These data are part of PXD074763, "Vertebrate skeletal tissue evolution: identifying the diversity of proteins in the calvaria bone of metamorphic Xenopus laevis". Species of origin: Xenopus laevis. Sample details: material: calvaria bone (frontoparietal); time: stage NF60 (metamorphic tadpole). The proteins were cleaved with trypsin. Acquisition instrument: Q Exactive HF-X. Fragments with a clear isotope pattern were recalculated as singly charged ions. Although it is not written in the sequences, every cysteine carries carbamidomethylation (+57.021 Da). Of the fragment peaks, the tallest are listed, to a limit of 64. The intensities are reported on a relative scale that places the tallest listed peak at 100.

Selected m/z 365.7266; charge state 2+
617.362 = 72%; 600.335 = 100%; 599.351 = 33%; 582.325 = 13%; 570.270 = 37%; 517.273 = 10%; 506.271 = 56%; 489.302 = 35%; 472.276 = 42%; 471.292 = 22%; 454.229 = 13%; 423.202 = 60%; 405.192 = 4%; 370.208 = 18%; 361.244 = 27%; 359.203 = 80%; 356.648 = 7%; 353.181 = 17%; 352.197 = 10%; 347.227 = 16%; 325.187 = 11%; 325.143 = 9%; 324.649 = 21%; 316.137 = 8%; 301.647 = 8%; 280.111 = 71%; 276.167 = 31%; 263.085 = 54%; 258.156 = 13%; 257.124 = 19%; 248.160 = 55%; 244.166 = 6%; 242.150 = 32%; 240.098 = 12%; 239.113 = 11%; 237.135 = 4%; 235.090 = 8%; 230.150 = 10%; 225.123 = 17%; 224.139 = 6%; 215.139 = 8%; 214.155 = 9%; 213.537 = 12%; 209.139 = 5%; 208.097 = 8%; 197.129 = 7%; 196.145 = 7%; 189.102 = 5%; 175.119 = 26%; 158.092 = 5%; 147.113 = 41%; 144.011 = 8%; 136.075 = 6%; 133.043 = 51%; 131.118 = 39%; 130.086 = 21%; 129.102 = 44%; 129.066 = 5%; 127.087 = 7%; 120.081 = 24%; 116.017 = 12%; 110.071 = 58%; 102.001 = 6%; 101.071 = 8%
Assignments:
101.07,immonium Q
129.10,y1-H2O
130.09,y1-NH3
147.11,y1
214.16,a3
224.14,b3-H2O
242.15,b3
257.12,int AGQ
352.20,b4-H2O
353.18,b4-NH3
361.24,y3
370.21,b4
454.23,b5-NH3
471.29,y4-H2O
472.28,y4-NH3
489.30,y4
599.35,y6-H2O
600.34,y6-NH3
617.36,y6
Peptide call: LAGQTLK
Estimated probability: 0.45
Not ruled out: LQGVSVK [0.35]; IQTVAAK [0.10]
Precursor neutral mass: 729.439 Da